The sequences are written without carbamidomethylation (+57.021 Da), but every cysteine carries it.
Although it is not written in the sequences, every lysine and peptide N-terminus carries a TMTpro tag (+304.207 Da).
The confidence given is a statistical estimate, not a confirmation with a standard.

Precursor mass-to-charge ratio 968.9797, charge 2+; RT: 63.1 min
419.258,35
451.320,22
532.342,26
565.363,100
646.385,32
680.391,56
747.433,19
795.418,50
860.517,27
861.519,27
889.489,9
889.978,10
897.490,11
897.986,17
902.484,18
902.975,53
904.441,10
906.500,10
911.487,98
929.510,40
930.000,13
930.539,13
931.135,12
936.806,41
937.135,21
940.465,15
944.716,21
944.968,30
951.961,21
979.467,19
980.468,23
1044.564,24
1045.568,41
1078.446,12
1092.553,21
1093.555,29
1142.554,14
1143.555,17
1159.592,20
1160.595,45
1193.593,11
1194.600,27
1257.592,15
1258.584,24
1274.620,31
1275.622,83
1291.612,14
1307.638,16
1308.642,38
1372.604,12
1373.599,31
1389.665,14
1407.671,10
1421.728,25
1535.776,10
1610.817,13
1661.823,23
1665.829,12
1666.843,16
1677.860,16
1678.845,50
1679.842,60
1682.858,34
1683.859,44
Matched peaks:
y1: 451.320
y2: 565.363
y3: 680.391
y4: 795.418
b1: 419.258
b2: 532.342
b3: 646.385
b4: 747.433
b5: 860.517
b9: 1372.604
y6-H3PO4: 979.467
y7-H3PO4: 1092.553
y8-H3PO4: 1193.593
y9-H3PO4: 1307.638
b7-H3PO4: 1044.564
b8-H3PO4: 1159.592
b9-H3PO4: 1274.620
b5 iso1: 861.519
y6-H3PO4 iso1: 980.468
y7-H3PO4 iso1: 1093.555
What it could be:
1. NINTLS[Phospho]DDDNK [firm, 99%]
Mods: phosphorylation on S6
Formula: C65[13C]14H132N17[15N]4O32P
Calculated monoisotopic mass: 1935.9436 Da
Precursor error: +0.6 ppm
Bonds covered: 9 of 10
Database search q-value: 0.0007
Protein: Potassium channel K1 (K1, Q8I5E6)
Residues: 485-495
Precursor neutral mass: 1935.945 Da
Order taken from the database: S6-D7

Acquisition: The sample under study is from Plasmodium falciparum 3D7. The sample: strain: 3D7; material: schizonts; treatment: compound 2 for 2 h then washout for 15 min; extract: phosphopeptides (SMOAC TiO2 and Fe-NTA), high pH reversed-phase fraction; tmt mix: PKG-GFP control, pkg T695A and pkg T695E lines (rapamycin treated), 3 biological x 2 technical replicates; fraction: 4. Proteins were digested with trypsin. Setup: Orbitrap Eclipse, CID.